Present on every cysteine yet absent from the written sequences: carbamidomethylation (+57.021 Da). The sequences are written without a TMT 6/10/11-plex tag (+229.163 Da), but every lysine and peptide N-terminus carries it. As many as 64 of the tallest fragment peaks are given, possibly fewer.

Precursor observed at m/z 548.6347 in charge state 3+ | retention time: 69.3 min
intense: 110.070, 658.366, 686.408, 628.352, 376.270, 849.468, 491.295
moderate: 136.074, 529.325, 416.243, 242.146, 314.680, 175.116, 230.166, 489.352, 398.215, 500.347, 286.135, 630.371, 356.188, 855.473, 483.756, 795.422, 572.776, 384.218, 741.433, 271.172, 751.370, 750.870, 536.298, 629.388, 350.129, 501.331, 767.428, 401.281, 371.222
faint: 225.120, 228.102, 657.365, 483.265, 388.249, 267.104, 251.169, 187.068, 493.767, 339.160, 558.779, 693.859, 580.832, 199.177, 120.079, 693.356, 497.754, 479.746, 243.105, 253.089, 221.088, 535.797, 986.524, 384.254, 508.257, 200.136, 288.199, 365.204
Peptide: WIEHYGEVLIR (99%)
Modifications: only the fixed ones
Elemental formula: C75[13C]4H119N18[15N]O19
Calculated monoisotopic mass: 1642.9034 Da
Explained intensity: 62%
Stretches of unproven order: none
Marked peaks:
- 110.070: H immonium
- 658.366: b3
- 686.408: y6
- 849.468: y7
- 136.074: Y immonium
- 529.325: b2
- 416.243: b1
- 175.116: y1
- 230.166: cleaved tag
- 398.215: b4++
- 500.347: y4
- 286.135: GEV internal
- 630.371: a3
- 795.422: b4
- 572.776: b7++
- 271.172: y2-NH3
- 629.388: y5
- 350.129: YGE internal
- 501.331: a2
- 767.428: a4
- 401.281: y3
- 388.249: a1
- 267.104: EH internal
- 187.068: GE internal
- 493.767: y8++
- 479.746: b5++
- 221.088: YG internal
- 986.524: y8
- 384.254: y3-NH3
- 508.257: b6++
- 288.199: y2

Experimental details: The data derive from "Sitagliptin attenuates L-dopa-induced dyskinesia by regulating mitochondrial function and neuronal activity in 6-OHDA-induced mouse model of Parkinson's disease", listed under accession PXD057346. Source organism: Mus musculus. The sample: run type: fraction series; material: striatum; mixed conditions: vehicle + L-dopa and sitagliptin + L-dopa; fraction: fraction 05. Proteins were digested with trypsin. The mass spectrometer used was Orbitrap Exploris 240, with HCD as the fragmentation method.